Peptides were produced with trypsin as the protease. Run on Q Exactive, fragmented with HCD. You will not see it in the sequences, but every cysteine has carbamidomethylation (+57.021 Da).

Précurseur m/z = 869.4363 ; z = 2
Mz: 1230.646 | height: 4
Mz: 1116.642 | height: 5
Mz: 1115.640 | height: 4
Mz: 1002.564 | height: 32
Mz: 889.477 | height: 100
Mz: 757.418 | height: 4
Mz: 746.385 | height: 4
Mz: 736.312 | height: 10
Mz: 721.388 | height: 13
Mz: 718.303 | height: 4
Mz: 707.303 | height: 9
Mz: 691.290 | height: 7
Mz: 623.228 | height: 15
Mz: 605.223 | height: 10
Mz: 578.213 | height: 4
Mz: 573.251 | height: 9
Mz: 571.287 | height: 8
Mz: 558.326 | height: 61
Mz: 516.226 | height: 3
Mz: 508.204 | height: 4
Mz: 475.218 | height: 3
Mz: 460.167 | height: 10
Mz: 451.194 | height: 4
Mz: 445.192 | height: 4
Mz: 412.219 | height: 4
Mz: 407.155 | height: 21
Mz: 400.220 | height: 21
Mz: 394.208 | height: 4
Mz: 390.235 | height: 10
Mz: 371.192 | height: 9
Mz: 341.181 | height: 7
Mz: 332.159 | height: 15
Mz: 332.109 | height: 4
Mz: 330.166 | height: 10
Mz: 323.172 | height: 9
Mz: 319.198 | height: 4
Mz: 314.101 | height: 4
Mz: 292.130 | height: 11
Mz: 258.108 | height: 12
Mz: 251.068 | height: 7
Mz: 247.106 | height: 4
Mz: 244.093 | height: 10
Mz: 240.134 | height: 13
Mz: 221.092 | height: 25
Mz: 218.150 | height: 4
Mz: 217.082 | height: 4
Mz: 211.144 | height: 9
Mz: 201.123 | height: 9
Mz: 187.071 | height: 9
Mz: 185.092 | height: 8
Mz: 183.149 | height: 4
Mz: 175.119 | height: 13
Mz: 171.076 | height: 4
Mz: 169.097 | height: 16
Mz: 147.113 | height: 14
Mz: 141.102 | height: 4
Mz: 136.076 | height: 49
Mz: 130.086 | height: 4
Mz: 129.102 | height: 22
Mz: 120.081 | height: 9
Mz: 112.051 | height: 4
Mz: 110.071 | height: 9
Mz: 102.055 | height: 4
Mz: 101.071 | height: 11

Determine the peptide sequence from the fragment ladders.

A neutral mass of 1736.858 Da follows from the precursor at m/z 869.4363 with charge 2+.

y series | from C-terminus | start H2O + H+ (19.018):
y1 147.113: +128.095 = K
y2 218.150: +71.037 = A
y3 319.198: +101.048 = T
y4 390.235: +71.037 = A
y6 558.326: +168.091 = a gap that may be A + P (this step gives no order)
y7 721.388: +163.062 = Y
y9 889.477: +168.089 = a gap that may be A + P (this step gives no order)
y10 1002.564: +113.087 = L/I
y11 1115.640: +113.076 = L/I
What remains between the final y ion and the whole peptide (MH+)? 622.23 = an open gap

b-ion ladder, read starting at the N-terminus, from a single proton (1.007):
b2 221.092: +220.085 = a gap that may be G + Y (this step gives no order)
b3 292.130: +71.038 = A
b4 407.155: +115.025 = D
b5 508.204: +101.049 = T
b6 623.228: +115.024 = D
b7 736.312: +113.084 = L/I

These singly charged ions give only part of the sequence: {220.085}ADTDLL{168.089}Y{168.091}ATAK. L stands for leucine or isoleucine, which have the same mass.

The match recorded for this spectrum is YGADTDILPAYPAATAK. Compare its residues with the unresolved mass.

220.085: YG, 220.085 by calculation
168.089: PA, 168.090 by calculation
168.091: PA, 168.090 by calculation
The whole peptide comes to 1736.862 Da, against 1736.858 measured.

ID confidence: 99%
Explained peaks:
129.102 → y1-H2O
130.086 → y1-NH3
136.076 → Imm-Y
141.102 → internal-PA-CO
147.113 → y1
169.097 → internal-PA
183.149 → internal-LP-CO
187.071 → internal-AD
201.123 → y2-NH3
211.144 → internal-LP
217.082 → internal-DT
218.150 → y2
221.092 → b2
240.134 → internal-PAA
244.093 → internal-GAD
292.130 → b3
314.101 → internal-DTD-H2O
319.198 → y3
330.166 → internal-TDI
332.109 → internal-DTD
332.159 → internal-PAY
341.181 → internal-PAAT
390.235 → y4
407.155 → b4
412.219 → internal-PAATA
445.192 → internal-DTDI
508.204 → b5
558.326 → y6
571.287 → internal-PAYPAA
605.223 → b6-H2O
623.228 → b6
718.303 → b7-H2O
721.388 → y7
736.312 → b7
889.477 → y9
1002.564 → y10
1115.640 → y11
1116.642 → y11 isotope